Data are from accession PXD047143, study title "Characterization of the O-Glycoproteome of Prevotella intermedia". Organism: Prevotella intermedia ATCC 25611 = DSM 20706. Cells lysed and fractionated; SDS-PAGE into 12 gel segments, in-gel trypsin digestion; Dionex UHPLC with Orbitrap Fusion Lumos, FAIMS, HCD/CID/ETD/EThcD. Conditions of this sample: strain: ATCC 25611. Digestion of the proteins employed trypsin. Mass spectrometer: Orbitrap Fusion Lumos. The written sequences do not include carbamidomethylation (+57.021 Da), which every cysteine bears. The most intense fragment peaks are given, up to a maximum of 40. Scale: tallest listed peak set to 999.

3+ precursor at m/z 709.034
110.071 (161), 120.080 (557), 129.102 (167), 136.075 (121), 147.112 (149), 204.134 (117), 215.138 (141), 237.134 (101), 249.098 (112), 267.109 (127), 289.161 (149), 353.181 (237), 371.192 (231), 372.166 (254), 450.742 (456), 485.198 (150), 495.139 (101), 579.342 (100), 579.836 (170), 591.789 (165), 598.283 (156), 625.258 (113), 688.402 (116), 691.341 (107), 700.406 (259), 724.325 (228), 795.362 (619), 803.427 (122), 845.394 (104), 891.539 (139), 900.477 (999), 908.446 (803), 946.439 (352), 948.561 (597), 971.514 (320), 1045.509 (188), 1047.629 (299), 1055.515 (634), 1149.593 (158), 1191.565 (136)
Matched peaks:
m/z 147.112: y_1+
m/z 204.134: y_2+
m/z 688.402: y_7+
m/z 803.427: y_8+
m/z 900.477: y_9+
m/z 450.742: y_9++
m/z 971.514: y_10+
m/z 625.258: b_6+
m/z 724.325: b_7+
m/z 795.362: b_8+
m/z 908.446: b_9+
m/z 1055.515: b_10+
m/z 129.102: y_1-H2O+
m/z 485.198: int. PDNSA
m/z 598.283: int. PDNSAI
m/z 110.071: imm H
m/z 120.080: imm F
Call: AAETHDVAIFVAPDNSAIVGK
Confidence: almost certain
Mods: none
Chemical formula: C94H149N25O31
Monoisotopic mass: 2124.0851 Da
Explained intensity: 57%
Cleavages seen: 11 of 20
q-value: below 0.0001
Precursor neutral mass: 2124.080 Da
Order taken from the database: A1-D6, N15-V19